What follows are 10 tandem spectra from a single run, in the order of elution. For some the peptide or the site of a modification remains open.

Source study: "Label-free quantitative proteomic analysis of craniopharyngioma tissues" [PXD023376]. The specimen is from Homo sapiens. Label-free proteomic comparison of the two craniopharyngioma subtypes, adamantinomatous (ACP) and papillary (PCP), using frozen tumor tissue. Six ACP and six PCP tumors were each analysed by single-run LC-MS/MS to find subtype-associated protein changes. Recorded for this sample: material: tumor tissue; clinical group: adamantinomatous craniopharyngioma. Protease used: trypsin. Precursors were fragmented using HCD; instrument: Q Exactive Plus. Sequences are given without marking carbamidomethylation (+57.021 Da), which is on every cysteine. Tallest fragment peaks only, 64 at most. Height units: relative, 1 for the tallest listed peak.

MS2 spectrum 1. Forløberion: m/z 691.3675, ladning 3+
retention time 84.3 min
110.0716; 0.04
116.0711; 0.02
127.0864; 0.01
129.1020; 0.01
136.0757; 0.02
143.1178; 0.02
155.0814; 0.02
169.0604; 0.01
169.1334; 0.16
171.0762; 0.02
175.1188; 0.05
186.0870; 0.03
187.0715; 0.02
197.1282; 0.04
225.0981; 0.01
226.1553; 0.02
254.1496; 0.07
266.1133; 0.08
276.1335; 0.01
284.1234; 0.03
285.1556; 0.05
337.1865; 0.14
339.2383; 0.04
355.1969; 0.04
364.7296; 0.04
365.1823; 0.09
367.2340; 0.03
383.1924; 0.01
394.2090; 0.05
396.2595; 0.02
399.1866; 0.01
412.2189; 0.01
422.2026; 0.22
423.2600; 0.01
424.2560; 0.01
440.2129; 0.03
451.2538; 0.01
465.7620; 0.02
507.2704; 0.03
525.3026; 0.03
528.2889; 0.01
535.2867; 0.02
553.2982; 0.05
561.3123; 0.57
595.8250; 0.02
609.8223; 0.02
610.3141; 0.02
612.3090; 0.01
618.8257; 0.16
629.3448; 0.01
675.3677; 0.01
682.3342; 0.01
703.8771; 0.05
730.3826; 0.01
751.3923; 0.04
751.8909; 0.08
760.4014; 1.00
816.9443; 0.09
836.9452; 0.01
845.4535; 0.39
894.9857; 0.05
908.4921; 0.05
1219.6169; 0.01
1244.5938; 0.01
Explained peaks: none made
Sequence: unidentified
Neutral mass: 2071.081 Da

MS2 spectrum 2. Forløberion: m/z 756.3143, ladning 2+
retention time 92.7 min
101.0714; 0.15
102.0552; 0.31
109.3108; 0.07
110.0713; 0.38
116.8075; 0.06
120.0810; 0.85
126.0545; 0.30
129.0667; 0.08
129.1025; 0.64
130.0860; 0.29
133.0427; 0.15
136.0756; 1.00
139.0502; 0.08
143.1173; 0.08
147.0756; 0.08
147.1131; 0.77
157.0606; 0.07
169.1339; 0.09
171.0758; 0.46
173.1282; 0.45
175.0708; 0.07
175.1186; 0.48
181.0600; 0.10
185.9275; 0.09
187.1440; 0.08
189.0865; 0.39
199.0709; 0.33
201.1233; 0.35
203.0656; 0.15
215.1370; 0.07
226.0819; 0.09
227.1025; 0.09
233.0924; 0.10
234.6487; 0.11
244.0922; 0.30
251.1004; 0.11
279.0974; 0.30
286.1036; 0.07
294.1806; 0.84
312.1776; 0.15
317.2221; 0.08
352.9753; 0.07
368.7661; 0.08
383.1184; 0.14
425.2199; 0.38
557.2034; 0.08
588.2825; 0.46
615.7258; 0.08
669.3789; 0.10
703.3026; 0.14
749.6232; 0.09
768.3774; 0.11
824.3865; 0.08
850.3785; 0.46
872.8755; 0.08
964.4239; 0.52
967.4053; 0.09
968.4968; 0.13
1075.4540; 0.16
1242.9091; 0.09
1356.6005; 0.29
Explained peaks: none made
Sequence: no reliable match
Neutral mass: 1510.614 Da

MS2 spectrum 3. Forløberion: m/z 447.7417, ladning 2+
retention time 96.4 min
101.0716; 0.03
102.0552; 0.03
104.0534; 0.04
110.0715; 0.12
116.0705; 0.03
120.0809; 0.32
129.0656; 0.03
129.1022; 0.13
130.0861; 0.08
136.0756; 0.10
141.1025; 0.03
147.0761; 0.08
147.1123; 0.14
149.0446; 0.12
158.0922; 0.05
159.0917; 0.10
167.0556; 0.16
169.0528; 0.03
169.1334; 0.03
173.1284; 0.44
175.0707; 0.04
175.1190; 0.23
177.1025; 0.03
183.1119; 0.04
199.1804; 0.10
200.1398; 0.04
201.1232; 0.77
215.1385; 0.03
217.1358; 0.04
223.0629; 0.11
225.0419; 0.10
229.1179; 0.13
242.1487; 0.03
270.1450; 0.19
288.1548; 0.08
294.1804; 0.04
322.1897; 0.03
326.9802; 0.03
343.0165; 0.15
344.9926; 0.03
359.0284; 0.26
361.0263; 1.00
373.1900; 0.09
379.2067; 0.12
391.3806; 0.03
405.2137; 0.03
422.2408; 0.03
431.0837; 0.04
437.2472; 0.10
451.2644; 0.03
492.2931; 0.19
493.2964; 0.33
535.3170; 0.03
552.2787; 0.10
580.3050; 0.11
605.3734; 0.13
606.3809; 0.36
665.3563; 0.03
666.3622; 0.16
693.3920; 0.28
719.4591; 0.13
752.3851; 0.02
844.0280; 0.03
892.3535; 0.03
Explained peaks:
| m/z | ion |
|---|---|
| 147.1123 | y1 |
| 294.1804 | y2 |
| 422.2408 | y3 |
| 535.3170 | y4 |
| 666.3622 | y5 |
| 229.1179 | b2 |
| 129.1022 | y1-H2O |
| 130.0861 | y1-NH3 |
| 405.2137 | y3-NH3 |
| 201.1232 | a2 |
| 373.1900 | internal-MIQ |
| 101.0716 | immonium Q |
| 104.0534 | immonium M |
| 120.0809 | immonium F |
Sequence: DIMIQFK (0.85)
Error: +0.9 ppm; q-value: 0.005; Neutral mass: 893.469 Da
Apparently also in the isolation window: SSLLLGFR, charge 2, m/z 446.77; its peaks: b2 175.0707, y1 175.1190, b3 288.1548, y3 379.2067, y4 492.2931, y5 605.3734

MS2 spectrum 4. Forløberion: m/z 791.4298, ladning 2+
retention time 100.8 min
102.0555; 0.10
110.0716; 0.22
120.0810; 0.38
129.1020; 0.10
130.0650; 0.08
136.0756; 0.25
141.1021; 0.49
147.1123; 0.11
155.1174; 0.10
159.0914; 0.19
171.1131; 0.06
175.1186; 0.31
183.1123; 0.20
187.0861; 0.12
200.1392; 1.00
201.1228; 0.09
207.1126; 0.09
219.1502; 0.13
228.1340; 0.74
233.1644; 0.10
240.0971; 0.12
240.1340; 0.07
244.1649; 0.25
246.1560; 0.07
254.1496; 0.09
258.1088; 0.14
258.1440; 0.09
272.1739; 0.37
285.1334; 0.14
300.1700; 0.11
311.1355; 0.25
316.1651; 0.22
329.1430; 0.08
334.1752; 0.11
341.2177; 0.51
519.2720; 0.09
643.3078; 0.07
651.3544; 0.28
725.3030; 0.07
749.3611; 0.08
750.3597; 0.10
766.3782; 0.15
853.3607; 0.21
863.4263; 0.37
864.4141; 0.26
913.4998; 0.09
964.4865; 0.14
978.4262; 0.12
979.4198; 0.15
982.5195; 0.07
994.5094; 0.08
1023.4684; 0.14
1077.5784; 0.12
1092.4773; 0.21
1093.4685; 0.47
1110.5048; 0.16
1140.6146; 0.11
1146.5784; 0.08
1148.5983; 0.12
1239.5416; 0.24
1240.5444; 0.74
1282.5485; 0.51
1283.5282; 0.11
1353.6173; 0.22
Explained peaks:
| m/z | ion |
|---|---|
| 175.1186 | y1 |
| 272.1739 | y2 |
| 651.3544 | y5 |
| 766.3782 | y6 |
| 863.4263 | y7 |
| 964.4865 | y8 |
| 1077.5784 | y9 |
| 1148.5983 | y10 |
| 334.1752 | b3 |
| 749.3611 | y6-NH3 |
| 316.1651 | b3-H2O |
| 219.1502 | a2 |
| 240.1340 | internal-SVA-H2O |
| 258.1440 | internal-SVA |
| 102.0555 | immonium E |
| 110.0716 | immonium H |
| 120.0810 | immonium F |
| 750.3597 | y6-NH3+i |
Sequence: VFSVAITPDHLEPR selected as M+1 (0.90)
Neutral mass: 1580.845 Da (M+1 peak)
Apparently also in the isolation window: NLLFNDNTECLAR, charge 2, m/z 790.38; its peaks: b2 228.1340, y2 246.1560, b3 341.2177, y4 519.2720, y8 978.4262, y9 1092.4773, y10 1239.5416

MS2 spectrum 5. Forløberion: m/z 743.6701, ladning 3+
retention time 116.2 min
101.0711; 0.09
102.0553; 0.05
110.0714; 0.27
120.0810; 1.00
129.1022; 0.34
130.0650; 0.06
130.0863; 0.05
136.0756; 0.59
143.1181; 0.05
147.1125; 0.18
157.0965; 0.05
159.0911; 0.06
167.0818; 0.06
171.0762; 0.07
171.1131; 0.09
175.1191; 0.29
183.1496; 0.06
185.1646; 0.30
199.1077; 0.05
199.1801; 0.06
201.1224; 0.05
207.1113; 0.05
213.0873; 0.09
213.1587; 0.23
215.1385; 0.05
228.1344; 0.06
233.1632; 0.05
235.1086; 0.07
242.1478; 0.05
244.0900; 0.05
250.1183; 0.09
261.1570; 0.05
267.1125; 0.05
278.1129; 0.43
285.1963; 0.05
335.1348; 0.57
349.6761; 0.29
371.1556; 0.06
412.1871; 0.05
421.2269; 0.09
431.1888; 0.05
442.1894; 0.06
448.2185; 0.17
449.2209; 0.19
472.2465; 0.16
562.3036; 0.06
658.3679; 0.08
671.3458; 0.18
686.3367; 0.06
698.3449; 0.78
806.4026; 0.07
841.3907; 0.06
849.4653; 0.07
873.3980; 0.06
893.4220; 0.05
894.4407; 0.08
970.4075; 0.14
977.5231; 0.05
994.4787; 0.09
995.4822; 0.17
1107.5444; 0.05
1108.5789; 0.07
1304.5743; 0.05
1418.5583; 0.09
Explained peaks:
| m/z | ion |
|---|---|
| 175.1191 | y1 |
| 472.2465 | y4 |
| 698.3449 | y6 |
| 349.6761 | y6^2 |
| 970.4075 | b8 |
| 1418.5583 | b12 |
| 412.1871 | b4-H2O |
| 102.0553 | immonium E |
| 120.0810 | immonium F |
| 136.0756 | immonium Y |
Sequence: KEDGTFYEFGEDIPEAPER (0.75)
Neutral mass: 2227.988 Da

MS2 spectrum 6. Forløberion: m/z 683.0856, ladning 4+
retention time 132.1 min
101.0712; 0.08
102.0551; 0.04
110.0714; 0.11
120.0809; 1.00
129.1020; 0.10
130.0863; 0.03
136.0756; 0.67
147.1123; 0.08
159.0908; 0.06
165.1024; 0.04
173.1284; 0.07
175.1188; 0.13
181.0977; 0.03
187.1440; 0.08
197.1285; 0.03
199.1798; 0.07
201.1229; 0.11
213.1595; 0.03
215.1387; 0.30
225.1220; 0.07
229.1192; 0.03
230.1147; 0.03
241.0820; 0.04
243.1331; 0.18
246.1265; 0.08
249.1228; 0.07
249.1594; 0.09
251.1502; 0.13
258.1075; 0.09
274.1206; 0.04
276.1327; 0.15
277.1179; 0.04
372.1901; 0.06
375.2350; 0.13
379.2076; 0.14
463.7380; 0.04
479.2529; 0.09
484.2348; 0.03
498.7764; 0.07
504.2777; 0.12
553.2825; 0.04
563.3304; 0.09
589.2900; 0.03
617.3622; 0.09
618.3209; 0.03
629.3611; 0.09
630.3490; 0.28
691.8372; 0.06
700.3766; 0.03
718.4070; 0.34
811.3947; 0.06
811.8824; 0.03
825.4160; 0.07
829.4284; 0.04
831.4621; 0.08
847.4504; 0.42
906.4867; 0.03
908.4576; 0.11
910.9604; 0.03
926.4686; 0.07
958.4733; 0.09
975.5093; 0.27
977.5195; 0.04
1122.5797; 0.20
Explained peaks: none made
Sequence: unassigned
Neutral mass: 2728.313 Da

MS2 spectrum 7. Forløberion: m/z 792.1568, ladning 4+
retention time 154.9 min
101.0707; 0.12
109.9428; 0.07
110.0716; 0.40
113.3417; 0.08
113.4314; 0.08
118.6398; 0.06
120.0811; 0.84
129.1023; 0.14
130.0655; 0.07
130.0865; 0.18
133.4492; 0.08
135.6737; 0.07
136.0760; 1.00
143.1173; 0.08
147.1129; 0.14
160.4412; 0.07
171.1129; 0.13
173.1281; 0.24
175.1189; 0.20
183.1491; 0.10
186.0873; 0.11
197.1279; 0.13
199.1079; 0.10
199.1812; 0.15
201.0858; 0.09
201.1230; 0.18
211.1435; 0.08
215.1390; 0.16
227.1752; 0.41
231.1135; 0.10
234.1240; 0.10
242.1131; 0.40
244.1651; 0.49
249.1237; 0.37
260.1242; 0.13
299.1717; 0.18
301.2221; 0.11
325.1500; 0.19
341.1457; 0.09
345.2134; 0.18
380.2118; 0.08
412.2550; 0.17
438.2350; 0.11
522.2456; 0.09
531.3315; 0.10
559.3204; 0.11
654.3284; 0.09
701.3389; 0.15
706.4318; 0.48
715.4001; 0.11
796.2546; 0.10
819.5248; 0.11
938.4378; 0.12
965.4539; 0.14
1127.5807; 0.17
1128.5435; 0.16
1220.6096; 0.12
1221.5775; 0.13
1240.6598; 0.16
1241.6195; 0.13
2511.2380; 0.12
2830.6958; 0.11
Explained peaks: none made
Sequence: unidentified
Neutral mass: 3164.598 Da

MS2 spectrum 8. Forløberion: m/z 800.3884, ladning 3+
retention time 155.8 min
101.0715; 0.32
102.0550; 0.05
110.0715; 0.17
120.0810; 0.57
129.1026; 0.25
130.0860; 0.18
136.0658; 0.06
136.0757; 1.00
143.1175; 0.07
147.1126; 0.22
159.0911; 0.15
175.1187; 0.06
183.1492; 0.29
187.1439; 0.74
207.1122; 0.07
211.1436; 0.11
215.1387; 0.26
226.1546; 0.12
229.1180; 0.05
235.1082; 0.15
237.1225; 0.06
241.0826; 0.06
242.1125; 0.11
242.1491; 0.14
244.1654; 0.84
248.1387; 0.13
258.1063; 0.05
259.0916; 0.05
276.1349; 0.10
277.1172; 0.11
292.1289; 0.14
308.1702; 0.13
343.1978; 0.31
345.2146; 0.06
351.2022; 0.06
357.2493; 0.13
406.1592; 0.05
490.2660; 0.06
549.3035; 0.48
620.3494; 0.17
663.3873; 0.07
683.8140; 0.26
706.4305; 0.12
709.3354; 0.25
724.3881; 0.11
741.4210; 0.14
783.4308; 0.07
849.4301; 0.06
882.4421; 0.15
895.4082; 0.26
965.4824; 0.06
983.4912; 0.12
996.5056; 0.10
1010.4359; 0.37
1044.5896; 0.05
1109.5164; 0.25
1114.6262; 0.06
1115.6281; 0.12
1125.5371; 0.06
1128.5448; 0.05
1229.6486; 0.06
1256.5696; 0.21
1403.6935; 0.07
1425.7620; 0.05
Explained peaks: none made
Sequence: no peptide assigned
Neutral mass: 2398.143 Da

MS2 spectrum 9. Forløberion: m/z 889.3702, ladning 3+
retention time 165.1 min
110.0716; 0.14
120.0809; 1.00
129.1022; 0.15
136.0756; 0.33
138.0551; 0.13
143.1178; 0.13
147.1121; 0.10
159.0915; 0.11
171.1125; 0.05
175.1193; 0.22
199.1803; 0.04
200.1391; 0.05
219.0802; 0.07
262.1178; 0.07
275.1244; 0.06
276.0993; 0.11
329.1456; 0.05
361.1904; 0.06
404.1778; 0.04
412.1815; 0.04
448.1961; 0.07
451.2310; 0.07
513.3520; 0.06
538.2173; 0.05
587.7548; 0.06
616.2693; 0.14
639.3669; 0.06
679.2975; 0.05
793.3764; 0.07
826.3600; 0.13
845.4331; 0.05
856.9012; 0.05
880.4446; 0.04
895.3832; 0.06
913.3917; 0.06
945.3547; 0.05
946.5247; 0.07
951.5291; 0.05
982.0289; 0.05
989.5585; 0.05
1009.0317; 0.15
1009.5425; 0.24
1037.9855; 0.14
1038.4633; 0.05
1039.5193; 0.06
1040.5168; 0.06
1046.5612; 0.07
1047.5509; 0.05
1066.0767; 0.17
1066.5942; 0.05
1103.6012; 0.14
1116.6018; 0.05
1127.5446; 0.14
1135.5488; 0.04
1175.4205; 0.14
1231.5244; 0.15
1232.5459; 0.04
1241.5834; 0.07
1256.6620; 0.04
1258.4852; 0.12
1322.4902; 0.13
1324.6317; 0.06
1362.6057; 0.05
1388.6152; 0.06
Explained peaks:
| m/z | ion |
|---|---|
| 147.1121 | y1 |
| 538.2173 | y4 |
| 1175.4205 | y9 |
| 1322.4902 | y10 |
| 275.1244 | b2 |
| 679.2975 | b5 |
| 826.3600 | b6 |
| 913.3917 | b7 |
| 587.7548 | b10^2 |
| 1231.5244 | b11 |
| 616.2693 | b11^2 |
| 129.1022 | y1-H2O |
| 1258.4852 | y10-CH4SO |
| 404.1778 | b3-H2O |
| 895.3832 | b7-H2O |
| 448.1961 | b7-H2O^2 |
| 262.1178 | internal-FGG |
| 110.0716 | immonium H |
| 120.0809 | immonium F |
Sequence: HHFQEFSFGGGLFDDMFEDM(ox)EK (0.95)
Error: -0.1 ppm; Neutral mass: 2665.089 Da

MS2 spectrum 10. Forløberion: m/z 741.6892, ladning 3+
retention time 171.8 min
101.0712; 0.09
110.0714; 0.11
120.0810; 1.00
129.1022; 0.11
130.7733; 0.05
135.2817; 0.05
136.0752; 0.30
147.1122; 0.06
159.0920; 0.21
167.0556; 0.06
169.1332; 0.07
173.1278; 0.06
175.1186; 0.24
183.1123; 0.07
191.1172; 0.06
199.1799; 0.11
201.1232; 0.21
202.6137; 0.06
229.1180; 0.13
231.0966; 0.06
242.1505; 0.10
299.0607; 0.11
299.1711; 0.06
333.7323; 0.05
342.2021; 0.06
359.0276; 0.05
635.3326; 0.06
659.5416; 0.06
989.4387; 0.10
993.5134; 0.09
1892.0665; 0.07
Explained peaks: none made
Sequence: none found
Neutral mass: 2222.046 Da